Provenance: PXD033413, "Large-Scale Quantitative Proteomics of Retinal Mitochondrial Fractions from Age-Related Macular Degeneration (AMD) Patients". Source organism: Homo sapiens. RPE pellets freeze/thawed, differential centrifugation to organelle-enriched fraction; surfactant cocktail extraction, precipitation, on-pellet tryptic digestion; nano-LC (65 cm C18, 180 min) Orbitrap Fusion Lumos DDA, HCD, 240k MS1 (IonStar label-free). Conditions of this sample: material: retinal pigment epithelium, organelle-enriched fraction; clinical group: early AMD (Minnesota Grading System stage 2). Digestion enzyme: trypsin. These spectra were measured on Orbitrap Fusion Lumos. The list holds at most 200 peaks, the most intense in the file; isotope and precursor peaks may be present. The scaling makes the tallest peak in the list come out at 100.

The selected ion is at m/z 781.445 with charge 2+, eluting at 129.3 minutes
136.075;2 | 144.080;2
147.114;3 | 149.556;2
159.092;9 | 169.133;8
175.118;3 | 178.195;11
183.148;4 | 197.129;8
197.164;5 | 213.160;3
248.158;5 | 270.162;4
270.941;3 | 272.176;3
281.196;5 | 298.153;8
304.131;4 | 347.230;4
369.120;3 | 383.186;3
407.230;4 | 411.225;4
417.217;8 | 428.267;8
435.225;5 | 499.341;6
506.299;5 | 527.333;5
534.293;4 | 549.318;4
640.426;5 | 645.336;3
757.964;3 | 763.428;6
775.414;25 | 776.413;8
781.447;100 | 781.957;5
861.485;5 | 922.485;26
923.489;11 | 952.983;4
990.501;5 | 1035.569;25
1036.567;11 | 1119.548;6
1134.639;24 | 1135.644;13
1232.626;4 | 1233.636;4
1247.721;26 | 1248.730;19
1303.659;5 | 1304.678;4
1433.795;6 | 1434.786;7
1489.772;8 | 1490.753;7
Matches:
#1 KWIVLFPEGGFLR (confidence 99%)
Modified residues: none
Elemental formula: C78H116N18O16
Calculated monoisotopic mass: 1560.8817 Da
Matched intensity: 67%
Cleavages seen: 8 of 12
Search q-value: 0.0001
Source protein: Acyl-CoA:lysophosphatidylglycerol acyltransferase 1 (LPGAT1, Q92604)
Protein positions: 177-189
Organism: Homo sapiens
Precursor neutral mass: 1560.875 Da
Interpreted peaks: precursor++ (781.447); y11 (1247.721); y8 (922.485); y7 (775.414); y9 (1035.569); y10 (1134.639); y11 isotope (1248.730); y10 isotope (1135.644); y9 isotope (1036.567); y8 isotope (923.489); imm. W (159.092); y7 isotope (776.413); b2-NH3 (298.153); b3 (428.267); y12 isotope (1434.786); y12 (1433.795); a4 (499.341); b5 (640.426); b4 (527.333); y5 (549.318); y1 (175.118); int IV (213.160)